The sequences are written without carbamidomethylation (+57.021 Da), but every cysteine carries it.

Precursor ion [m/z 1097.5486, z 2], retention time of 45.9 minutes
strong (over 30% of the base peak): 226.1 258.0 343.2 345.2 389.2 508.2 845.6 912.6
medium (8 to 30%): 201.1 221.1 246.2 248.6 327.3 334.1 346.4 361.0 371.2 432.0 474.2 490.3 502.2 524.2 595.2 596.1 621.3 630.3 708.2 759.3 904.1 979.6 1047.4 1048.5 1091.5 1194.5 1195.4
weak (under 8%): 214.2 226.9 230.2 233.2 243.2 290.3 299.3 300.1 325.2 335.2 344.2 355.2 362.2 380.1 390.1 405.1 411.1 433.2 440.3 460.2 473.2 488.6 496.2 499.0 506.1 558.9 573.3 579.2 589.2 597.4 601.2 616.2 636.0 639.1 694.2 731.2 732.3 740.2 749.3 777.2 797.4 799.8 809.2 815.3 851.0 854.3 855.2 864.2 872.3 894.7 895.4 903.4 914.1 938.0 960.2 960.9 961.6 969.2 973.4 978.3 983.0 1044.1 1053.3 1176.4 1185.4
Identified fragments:
201.1 → b2+
258.0 → b3+
343.2 → a4+
345.2 → y3+
371.2 → b4+
440.3 → a5+
490.3 → y4-H2O+
508.2 → y4+
524.2 → y9++
579.2 → b6-NH3+
596.1 → b6+
621.3 → y5+
708.2 → y6+
731.2 → a7+
759.3 → b7+
845.6 → y7+
854.3 → b8-H2O+
872.3 → b8+
912.6 → y15++
1047.4 → y9+
1048.5 → y9+ isotope
1176.4 → y10-H2O+
1194.5 → y10+
1195.4 → y10+ isotope
First choice: AEGLPQYIQFSDHSIYPTK [0.99]
Formula: C101H148N24O31
Share of listed intensity explained: 52%
Backbone bonds with an ion: 13 of 18
Protein's organism: Bacillus subtilis
Precursor neutral mass: 2193.083 Da
Stretches of unproven order: A1-E2, P5-Q6, S11-D12, P17-K19

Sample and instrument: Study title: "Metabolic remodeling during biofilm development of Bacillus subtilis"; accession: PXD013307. Material from Bacillus subtilis subsp. subtilis NCIB 3610 = ATCC 6051 = DSM 10 was analysed. Sample conditions: strain: NCIB 3610; material: pellicle biofilm cells; time: 32 h. Digestion was done with trypsin. Precursor fragmentation: HCD. Fragment tolerance: 0.5 m/z.